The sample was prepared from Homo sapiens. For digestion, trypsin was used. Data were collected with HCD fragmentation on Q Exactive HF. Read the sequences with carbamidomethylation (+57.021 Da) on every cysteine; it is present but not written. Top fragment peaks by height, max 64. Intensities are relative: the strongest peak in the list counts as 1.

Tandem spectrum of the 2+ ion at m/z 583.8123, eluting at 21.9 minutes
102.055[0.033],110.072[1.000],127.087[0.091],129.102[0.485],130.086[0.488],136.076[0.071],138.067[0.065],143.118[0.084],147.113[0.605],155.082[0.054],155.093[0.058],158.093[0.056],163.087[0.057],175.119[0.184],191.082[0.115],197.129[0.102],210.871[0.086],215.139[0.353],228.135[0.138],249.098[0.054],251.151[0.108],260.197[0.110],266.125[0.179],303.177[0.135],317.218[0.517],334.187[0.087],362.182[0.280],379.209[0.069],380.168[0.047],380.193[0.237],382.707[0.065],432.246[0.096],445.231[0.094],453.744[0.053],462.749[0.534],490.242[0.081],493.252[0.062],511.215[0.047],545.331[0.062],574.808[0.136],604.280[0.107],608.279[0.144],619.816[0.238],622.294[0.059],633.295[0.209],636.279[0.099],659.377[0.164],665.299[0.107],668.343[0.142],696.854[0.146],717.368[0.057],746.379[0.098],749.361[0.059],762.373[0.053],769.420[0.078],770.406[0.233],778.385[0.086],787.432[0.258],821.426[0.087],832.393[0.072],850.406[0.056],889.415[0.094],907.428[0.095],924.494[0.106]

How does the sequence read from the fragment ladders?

Precursor neutral mass is 1165.610 Da (m/z 583.8123, charge state 2+).

y ladder as read from the C-terminus, with water plus a proton (19.018) as the base:
y1 147.113: +128.095 = K
y2 260.197: +113.084 = L/I
y3 317.218: +57.021 = G
y4 432.246: +115.028 = D
y5 545.331: +113.085 = L/I
y6 659.377: +114.046 = N
y7 787.432: +128.055 = Q
y8 924.494: +137.062 = H
Step from the last y ion to MH+: 242.12 = maybe E + L/I, or K + N; order not shown

The b ions, taken from the N-terminus, build up from a proton (1.007):
b ion 380.193: +379.186 = residues left unassigned
b ion 622.294: +242.101 = maybe N + Q; order not shown
b ion 850.406: +228.112 = maybe D + L/I, or E + V, or M + P; order not shown
b ion 907.428: +57.022 = G
Remaining mass between the last b ion and MH+ - H2O: 241.18 = maybe K + L/I; order not shown

The steps fix <gap 242.12>HQNLDGLK, where a mass stands for residues that they leave open. L is written for L/I.

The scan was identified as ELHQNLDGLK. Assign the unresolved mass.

EL accounts for the 242.12 gap (calc. 242.127).
Whole peptide: calculated 1165.609 Da, measured 1165.610.

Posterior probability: 0.99
Peak assignments:
- 102.055: a1
- 110.072: imm. H
- 129.102: y1-18
- 130.086: y1-17
- 147.113: y1
- 215.139: a2
- 228.135: int NL
- 251.151: int LH
- 260.197: y2
- 266.125: int HQ
- 317.218: y3
- 362.182: b3-18
- 379.209: int LHQ
- 380.168: int HQN
- 380.193: b3
- 432.246: y4
- 453.744: y8-18^2
- 462.749: y8^2
- 490.242: b4-18
- 493.252: int LHQN
- 545.331: y5
- 574.808: parent-18^2
- 604.280: b5-18
- 622.294: b5
- 659.377: y6
- 717.368: b6-18
- 769.420: y7-18
- 770.406: y7-17
- 787.432: y7
- 832.393: b7-18
- 850.406: b7
- 889.415: b8-18
- 907.428: b8
- 924.494: y8